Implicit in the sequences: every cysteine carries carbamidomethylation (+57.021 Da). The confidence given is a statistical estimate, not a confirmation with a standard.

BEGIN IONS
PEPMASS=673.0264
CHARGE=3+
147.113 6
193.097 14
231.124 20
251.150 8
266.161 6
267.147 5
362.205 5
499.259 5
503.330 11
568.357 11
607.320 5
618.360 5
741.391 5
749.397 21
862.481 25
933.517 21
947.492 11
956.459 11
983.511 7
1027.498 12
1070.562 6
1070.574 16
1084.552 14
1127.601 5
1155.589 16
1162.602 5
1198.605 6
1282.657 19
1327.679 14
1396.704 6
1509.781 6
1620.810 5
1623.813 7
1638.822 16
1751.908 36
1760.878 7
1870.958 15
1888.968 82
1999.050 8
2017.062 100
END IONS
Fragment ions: {"147.11": "y1 +K", "503.33": "y4 +SLR", "618.36": "y5 +D", "749.40": "y6 +M", "862.48": "y7 +I", "933.52": "y8 +A", "1070.57": "y9 +H", "1282.66": "y11 +PD", "1396.70": "y12 +N", "1509.78": "y13 +I", "1638.82": "y14 +E", "1751.91": "y15 +L", "1888.97": "y16 +H", "266.16": "b2 +KH", "947.49": "b8", "1084.55": "b9 +H", "1155.59": "b10 +A", "1870.96": "b16", "1620.81": "y14-H2O", "1127.60": "a10", "2017.06": "precursor", "251.15": "int(HL)"}
Peptide: KHLEINPDHAIMDSLRK (99%)
Molecular formula: C87H145N27O26S
Calculated monoisotopic mass: 2016.0575 Da
Precursor mass error: -0.1 ppm
Backbone bonds with an ion: 13 of 16
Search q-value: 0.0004
Protein match: Histidine kinase/HSP90-like ATPase domain-containing protein (NEMVEDRAFT_v1g178640, A7RJ66)
Position in protein: 626-642
Measured neutral mass: 2016.057 Da
Residues whose order the peaks leave open: P7-D8, S14-R16

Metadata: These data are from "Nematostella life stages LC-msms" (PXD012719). The sample is from Nematostella vectensis. The protein sample was treated with trypsin for digestion. Analysis was carried out on Q Exactive. Fragment m/z values are singly charged equivalents where a charge could be assigned, and as recorded otherwise.